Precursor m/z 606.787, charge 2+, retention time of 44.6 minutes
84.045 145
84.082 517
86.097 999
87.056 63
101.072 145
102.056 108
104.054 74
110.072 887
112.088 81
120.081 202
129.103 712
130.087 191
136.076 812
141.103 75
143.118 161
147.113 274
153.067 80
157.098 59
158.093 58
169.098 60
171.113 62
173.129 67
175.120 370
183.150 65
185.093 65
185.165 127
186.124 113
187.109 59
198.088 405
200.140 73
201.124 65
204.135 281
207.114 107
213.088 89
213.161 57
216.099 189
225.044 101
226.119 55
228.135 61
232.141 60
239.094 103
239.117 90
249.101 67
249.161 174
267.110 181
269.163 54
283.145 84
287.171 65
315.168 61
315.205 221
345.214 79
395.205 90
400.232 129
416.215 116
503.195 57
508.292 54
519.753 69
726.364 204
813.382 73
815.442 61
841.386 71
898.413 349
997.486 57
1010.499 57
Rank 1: GSAVGDSMIYGR
Confidence: 90%
PTMs: none
Monoisotopic mass: 1211.5605 Da
Share of listed intensity explained: 38%
Backbone bonds with an ion: 8 of 11
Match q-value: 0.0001
Protein match: Homoserine dehydrogenase (hom, Q1Q4Z4)
Residues: 289-300
Measured neutral mass: 1211.559 Da
Peak labels:
  86.097 immonium L/I
  104.054 immonium M
  112.088 immonium R-NH3
  136.076 immonium Y
  158.093 y1-NH3
  175.120 y1
  198.088 b3-H2O
  216.099 b3
  228.135 internal AVG
  232.141 y2
  287.171 a4
  315.168 b4
  395.205 y3
  508.292 y4
  726.364 y6
  841.386 y7
  898.413 y8
  997.486 y9

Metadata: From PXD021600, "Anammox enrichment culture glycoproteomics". The study covers Candidatus Kuenenia stuttgartensis and Candidatus Brocadia sapporoensis. The study characterises the surface-layer protein glycosylation of anammox bacteria, mainly Ca. Kuenenia stuttgartiensis, using a new untargeted glycoproteomics approach that bins glycan masses from high-resolution shotgun proteomics data. Enrichment culture biomass and a gel-isolated putative surface-layer protein of Ca. Brocadia sapporoensis were analysed. Bead-beating lysis, TCA precipitation, reduction/alkylation, trypsin digestion, HLB desalting, optional ZIC glycopeptide enrichment or in-gel digestion; nanoLC C18 on Q Exactive Plus, DDA top10 (MS2 17K or 140K resolution). Conditions of this sample: material: enrichment culture biomass. Cleaved with trypsin. Fragmentation mode: HCD.